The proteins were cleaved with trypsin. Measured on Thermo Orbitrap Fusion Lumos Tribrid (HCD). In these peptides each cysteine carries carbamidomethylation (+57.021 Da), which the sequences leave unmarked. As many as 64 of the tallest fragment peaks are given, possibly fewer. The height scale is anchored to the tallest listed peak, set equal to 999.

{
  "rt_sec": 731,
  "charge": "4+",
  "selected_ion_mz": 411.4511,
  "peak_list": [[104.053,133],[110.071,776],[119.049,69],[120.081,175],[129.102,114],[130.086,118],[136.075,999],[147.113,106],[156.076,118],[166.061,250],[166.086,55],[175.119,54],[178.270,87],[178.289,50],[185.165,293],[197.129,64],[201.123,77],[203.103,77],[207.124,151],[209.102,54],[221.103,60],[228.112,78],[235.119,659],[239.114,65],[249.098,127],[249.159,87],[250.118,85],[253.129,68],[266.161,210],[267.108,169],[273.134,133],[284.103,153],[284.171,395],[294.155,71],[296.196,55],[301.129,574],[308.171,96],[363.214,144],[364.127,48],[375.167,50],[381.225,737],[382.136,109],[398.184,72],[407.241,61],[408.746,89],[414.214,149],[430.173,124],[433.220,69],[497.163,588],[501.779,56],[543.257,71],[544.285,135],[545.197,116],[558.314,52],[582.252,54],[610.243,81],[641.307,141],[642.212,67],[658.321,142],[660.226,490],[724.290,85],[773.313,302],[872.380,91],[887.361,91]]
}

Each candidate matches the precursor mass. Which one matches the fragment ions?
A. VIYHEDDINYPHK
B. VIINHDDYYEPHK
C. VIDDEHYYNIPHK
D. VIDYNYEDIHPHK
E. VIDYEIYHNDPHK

VIYHEDDINYPHK, listed as A.

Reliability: firm
Fragment annotation:
- imm. H, 110.071
- y1-18, 129.102
- y1-17, 130.086
- imm. Y, 136.075
- y1, 147.113
- a2, 185.165
- y2-18, 266.161
- y2, 284.171
- y3-18, 363.214
- internal HED-18, 364.127
- internal NYP, 375.167
- y3, 381.225
- internal HED, 382.136
- internal YPH, 398.184
- internal IYH, 414.214
- internal YHE, 430.173
- internal HEDD, 497.163
- internal IYHE, 543.257
- y4, 544.285
- internal YHED, 545.197
- y5-17, 641.307
- y5, 658.321
- b7, 872.380